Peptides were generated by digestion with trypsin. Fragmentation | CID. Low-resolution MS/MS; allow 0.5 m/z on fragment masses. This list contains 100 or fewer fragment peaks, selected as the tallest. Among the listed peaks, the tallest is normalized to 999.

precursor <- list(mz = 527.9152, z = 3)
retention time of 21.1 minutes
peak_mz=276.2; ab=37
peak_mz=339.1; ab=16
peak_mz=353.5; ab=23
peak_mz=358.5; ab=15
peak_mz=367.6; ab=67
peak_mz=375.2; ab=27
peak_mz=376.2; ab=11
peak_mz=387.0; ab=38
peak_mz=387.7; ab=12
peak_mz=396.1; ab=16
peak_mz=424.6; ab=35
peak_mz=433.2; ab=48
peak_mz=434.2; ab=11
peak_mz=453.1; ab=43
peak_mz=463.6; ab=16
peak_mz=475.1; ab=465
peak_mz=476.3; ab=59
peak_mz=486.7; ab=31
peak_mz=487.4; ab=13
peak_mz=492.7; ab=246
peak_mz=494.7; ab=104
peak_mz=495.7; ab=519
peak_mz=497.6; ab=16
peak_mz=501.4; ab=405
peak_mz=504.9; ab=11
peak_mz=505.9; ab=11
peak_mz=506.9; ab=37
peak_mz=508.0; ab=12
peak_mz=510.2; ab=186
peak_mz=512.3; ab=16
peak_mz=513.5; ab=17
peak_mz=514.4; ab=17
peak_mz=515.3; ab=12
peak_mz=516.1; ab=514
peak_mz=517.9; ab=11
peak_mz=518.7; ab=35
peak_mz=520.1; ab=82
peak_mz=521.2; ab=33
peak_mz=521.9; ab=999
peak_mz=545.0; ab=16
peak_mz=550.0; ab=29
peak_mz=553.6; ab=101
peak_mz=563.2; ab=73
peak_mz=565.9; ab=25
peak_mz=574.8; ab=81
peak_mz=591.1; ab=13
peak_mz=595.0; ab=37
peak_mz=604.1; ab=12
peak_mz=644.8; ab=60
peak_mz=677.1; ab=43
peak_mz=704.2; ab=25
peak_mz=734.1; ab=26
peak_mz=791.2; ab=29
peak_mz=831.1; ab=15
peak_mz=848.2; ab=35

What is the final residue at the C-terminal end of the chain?
R, arginine.

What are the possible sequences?
(+229.16)-C(+57.02)C(+57.02)PSGNNSTVTR 99%

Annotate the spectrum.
[(276.2, "y_2"), (375.2, "y_3"), (563.2, "y_5"), (677.1, "y_6"), (848.2, "y_8"), (424.6, "y_8^2"), (550.0, "b_2"), (453.1, "b_6^2"), (510.2, "b_7^2"), (553.6, "b_8^2"), (704.2, "b_11^2"), (501.4, "b_7-H2O^2"), (521.9, "prec-H2O^3")]